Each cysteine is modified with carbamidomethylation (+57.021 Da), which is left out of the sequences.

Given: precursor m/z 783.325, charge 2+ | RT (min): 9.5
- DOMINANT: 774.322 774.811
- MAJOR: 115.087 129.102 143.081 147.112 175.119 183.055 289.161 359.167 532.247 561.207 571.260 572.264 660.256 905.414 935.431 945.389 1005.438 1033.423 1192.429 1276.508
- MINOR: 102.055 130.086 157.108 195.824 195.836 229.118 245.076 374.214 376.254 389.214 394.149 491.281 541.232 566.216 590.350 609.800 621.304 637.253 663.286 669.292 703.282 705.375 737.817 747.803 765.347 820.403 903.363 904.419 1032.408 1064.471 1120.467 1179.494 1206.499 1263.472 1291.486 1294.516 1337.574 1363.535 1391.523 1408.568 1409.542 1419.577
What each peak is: imm E = 102.06, y1-H2O = 157.11, y1 = 175.12, y3 = 374.21, b4 = 561.21, y5 = 663.29, b6 = 774.32, prec-NH3(2+) = 774.81, b7 = 903.36, y8 = 1005.44, y9 = 1120.47, b9 = 1192.43, b10 = 1263.47, a11 = 1363.54, b11 = 1391.52, y11 = 1409.54
Candidates:
- RCEDVNECEAQR 98%
Calculated monoisotopic mass: 1564.6358 Da; Source protein: Fibulin-2 (FBLN2, P98095); Residues: 940-951; Organism: Homo sapiens; Precursor neutral mass: 1564.635 Da

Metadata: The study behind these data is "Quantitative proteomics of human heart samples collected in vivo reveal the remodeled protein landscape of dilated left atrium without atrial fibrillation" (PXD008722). The analysed material came from Homo sapiens. Experimental condition: material: right atrium biopsy; clinical group: mitral valve regurgitation; fraction: 3. Enzyme used for proteolysis: trypsin. Data were collected with HCD fragmentation on Q Exactive.